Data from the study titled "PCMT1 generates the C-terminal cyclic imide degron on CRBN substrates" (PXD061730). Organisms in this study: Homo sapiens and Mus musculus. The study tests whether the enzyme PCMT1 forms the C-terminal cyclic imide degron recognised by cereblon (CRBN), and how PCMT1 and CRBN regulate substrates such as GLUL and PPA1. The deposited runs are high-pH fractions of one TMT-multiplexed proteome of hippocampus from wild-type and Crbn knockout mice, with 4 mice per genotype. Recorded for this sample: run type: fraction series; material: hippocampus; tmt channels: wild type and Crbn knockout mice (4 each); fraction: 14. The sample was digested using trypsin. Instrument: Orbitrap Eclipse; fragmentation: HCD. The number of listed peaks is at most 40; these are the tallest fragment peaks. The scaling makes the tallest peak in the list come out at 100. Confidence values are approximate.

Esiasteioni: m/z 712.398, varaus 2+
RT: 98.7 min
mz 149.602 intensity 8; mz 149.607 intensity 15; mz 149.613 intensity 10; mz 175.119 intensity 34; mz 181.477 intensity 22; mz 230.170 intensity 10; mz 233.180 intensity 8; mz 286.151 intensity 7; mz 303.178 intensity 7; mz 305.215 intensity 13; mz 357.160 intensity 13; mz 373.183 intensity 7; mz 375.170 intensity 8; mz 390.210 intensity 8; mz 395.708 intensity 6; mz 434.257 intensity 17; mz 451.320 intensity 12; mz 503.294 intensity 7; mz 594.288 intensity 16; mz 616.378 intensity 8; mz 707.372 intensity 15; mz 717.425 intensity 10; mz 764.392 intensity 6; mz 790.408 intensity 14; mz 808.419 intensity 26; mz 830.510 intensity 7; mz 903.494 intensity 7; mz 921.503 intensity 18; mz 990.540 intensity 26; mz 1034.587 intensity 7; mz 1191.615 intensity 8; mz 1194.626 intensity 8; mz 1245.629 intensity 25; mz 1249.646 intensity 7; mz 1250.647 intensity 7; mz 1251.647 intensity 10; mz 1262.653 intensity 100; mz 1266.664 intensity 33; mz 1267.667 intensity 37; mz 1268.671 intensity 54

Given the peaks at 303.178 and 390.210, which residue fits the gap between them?
Peak-to-peak difference 87.032; matches serine (S), residue mass 87.032.

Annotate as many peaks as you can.
y1 +R	175.119
y2 +Q	303.178
y3 +S	390.210
y4 +L	503.294
y5 +L	616.378
y6 +T	717.425
y7 +L	830.510
y8 +C[Carbamidomethyl]	990.540
b1 +[TMTpro]-E	434.257
b2 +C[Carbamidomethyl]	594.288
b3 +L	707.372
b4 +T	808.419
b5 +L	921.503
b6 +L	1034.587
y2-NH3	286.151
y3-NH3	373.183
b4-H2O	790.408
b5-H2O	903.494
C[Carbamidomethyl]LT-H2O internal	357.160
C[Carbamidomethyl]LT internal	375.170
intact tag	305.215

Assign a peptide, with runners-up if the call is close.
#1 [TMTpro]-EC[Carbamidomethyl]LTLLSQR (99%)

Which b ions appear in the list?
b1, b2, b3, b4, b5 and b6.